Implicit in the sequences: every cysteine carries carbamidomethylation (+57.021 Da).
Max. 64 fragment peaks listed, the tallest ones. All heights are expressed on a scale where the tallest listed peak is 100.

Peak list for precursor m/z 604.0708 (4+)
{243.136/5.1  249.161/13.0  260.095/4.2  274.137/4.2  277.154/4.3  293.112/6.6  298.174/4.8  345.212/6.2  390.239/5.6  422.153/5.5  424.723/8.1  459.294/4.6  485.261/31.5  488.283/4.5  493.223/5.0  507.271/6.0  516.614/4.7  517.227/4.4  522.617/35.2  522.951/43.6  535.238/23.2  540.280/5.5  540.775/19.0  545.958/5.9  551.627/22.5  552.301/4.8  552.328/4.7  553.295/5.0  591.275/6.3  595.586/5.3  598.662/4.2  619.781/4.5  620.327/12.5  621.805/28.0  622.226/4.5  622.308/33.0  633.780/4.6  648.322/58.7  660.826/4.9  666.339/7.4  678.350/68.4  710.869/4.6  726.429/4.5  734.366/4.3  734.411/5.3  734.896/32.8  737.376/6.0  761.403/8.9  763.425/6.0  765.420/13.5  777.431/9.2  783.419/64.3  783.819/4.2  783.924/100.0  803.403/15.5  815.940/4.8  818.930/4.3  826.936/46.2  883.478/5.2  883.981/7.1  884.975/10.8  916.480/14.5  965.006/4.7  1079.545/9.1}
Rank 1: IIEEYISPIIYYLHDKFEK
Confidence: almost certain
Other candidates: none found
Formula: C117H173N23O32
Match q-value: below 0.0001
Neutral mass: 2412.254 Da
Residues the ladder does not order: I1-E4, D15-K19
Peak identities:
- 249.161: int. YI-CO
- 277.154: int. YI
- 293.112: int. EY
- 298.174: int. ISP
- 390.239: int. IIY
- 422.153: int. EEY
- 485.261: b4
- 522.617: y12^3+
- 522.951: y12^3+ 13C
- 535.238: int. IEEY
- 540.280: y8^2+
- 551.627: y13^3+
- 620.327: a5
- 621.805: y9^2+
- 622.308: y9^2+ 13C
- 648.322: b5
- 666.339: y5
- 678.350: y10^2+
- 734.896: y11^2+
- 761.403: b6
- 783.419: y12^2+
- 783.924: y12^2+ 13C
- 803.403: y6
- 826.936: y13^2+
- 883.478: y14^2+
- 883.981: y14^2+ 13C
- 916.480: y7
- 965.006: y15^2+
- 1079.545: y8

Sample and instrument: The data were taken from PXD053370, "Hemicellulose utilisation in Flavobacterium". In terms of species, the sample is from Flavobacterium sp. F52. Sample details: strain: DSM2064 (UW101); material: whole cells; medium: minimal A medium with xyloglucan. The digestion used trypsin. Instrument = Orbitrap Fusion.